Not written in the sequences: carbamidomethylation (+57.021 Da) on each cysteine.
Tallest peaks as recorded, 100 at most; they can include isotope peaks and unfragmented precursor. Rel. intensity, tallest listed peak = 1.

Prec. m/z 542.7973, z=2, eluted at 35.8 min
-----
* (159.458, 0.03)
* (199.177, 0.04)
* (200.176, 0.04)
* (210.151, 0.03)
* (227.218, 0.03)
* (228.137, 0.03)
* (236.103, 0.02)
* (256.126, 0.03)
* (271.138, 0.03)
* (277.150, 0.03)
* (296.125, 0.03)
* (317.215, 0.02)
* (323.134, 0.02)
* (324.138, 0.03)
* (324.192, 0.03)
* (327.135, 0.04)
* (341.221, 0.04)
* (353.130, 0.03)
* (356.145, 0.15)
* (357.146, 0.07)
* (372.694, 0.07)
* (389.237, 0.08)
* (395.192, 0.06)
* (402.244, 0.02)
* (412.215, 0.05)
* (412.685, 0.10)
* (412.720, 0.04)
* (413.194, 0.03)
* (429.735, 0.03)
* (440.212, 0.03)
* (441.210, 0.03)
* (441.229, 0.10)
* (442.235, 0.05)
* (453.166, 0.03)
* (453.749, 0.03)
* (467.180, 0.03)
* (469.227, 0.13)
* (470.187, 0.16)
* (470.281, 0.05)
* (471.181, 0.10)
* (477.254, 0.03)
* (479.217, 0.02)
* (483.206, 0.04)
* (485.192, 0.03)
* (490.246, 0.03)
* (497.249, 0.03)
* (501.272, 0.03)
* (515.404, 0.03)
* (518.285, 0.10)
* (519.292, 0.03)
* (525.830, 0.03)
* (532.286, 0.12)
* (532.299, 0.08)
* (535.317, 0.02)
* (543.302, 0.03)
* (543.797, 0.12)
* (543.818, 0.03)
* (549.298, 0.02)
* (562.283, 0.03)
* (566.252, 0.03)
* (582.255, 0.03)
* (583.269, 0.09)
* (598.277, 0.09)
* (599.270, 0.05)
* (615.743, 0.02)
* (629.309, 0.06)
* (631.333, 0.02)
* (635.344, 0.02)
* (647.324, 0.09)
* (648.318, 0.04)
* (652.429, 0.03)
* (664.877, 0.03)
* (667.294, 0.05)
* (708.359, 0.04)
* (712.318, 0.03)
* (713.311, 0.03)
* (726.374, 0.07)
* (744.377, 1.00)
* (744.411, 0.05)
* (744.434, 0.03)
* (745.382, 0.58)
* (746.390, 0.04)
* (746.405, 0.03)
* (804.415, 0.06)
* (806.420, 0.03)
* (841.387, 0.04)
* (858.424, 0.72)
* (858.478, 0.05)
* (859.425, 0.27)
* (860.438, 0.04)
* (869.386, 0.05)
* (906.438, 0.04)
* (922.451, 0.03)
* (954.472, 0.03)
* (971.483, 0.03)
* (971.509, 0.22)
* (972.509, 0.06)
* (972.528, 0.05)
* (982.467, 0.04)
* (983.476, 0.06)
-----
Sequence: ILNPEEIEK
Probability correct: 99%
PTMs: none
Calculated monoisotopic mass: 1083.5812 Da
Precursor error: -1.1 ppm
Taxon: Homo sapiens
Neutral mass: 1083.580 Da
Interpreted peaks: [(199.177, "a2"), (228.137, "int LN"), (324.192, "b3-17"), (341.221, "b3"), (356.145, "int PEE"), (357.146, "int PEE 13C"), (372.694, "y6^2"), (389.237, "y3"), (470.187, "int NPEE"), (477.254, "y8-18^2"), (518.285, "y4"), (519.292, "y4 13C"), (549.298, "b5-18"), (598.277, "int PEEIE"), (629.309, "y5-18"), (647.324, "y5"), (726.374, "y6-18"), (744.377, "y6"), (745.382, "y6 13C"), (746.390, "y6 13C2"), (841.387, "y7-17"), (858.424, "y7"), (859.425, "y7 13C"), (954.472, "y8-17"), (971.509, "y8"), (972.509, "y8 13C")]

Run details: Organism of origin: Homo sapiens. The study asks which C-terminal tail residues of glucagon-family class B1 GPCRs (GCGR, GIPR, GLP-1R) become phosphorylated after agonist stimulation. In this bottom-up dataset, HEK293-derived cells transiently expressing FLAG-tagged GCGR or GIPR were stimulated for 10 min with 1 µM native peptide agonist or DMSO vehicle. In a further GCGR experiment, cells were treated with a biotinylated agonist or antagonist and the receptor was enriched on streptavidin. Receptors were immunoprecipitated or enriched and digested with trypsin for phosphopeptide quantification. Conditions of this sample: strain: FreeStyle 293-F; material: cells; treatment: GIP (1-42); dose: 1 µM; time: 10 min. The proteins underwent trypsin digestion.